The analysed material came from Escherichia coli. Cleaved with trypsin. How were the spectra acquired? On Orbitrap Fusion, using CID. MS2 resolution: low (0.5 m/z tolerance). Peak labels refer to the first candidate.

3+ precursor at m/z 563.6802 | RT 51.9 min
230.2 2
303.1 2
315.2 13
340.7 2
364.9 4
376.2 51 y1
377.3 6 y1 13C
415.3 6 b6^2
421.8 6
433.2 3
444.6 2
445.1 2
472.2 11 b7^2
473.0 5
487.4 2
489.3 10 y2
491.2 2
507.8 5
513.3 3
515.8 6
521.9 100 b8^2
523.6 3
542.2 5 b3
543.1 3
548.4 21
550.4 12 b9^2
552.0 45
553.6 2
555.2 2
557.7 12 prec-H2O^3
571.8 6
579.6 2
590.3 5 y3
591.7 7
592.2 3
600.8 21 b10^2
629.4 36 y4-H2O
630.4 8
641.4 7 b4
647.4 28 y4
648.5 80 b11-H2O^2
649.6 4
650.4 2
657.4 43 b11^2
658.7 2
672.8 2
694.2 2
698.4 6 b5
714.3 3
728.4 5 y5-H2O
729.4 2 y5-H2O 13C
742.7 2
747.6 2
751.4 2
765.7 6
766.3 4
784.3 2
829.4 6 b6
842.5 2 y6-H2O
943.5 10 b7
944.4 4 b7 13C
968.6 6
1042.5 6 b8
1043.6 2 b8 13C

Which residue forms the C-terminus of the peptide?
Lysine (K).

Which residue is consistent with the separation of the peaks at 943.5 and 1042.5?
Difference 99.0, in line with valine (V) (residue mass 99.1).

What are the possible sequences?
(+229.16)-AQIVGMNVGTLK(+229.16) [99%]

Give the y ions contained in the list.
y1, y2, y3 and y4.

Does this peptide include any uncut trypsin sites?
Zero missed sites.

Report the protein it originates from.
Soluble pyridine nucleotide transhydrogenase (sthA, Q8X727), residues 386 to 397.

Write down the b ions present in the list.
b3, b4, b5, b6, b7, b8, b9, b10 and b11.